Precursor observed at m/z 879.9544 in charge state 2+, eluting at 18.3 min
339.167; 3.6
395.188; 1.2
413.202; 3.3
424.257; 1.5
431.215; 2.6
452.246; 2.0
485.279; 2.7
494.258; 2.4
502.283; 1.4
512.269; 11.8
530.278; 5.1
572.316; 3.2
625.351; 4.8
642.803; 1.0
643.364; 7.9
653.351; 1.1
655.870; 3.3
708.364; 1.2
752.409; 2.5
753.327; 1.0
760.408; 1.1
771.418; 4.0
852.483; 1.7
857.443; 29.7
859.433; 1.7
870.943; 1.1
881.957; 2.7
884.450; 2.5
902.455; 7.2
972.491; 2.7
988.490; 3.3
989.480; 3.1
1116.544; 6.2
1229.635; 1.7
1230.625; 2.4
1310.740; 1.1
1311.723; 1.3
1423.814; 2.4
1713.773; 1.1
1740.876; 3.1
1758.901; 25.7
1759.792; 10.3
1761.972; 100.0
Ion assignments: 485.28 y5, 572.32 y6, 760.41 y8, 857.44 y9, 988.49 y10, 1116.54 y11, 1229.64 y12, 708.36 y14^2, 431.22 b4, 530.28 b5, 643.36 b6, 771.42 b7, 902.46 b8, 413.20 b4-H2O, 512.27 b5-H2O, 625.35 b6-H2O, 884.45 b8-H2O, 502.28 a5, 870.94 p-H2O^2, 1758.90 p
Suggested sequence: ETLSVIQMPSTSPAAAR
Posterior probability: 0.99
Other candidates: -
Modifications: none; Elemental formula: C74H127N21O26S; Backbone bonds with an ion: 9 of 16; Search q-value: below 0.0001; Species: Akkermansia muciniphila; Residues whose order the peaks leave open: E1-L3, S10-T11, P13-R17

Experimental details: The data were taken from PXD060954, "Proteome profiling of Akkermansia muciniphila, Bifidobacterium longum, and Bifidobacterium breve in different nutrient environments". Sample from Akkermansia muciniphila ATCC BAA-835. The sample: strain: ATCC BAA-835; treatment: monoculture; medium: BHI base medium; material: cell pellet; time: 24 h. The enzyme used for digestion was trypsin. Spectra were acquired on timsTOF Pro.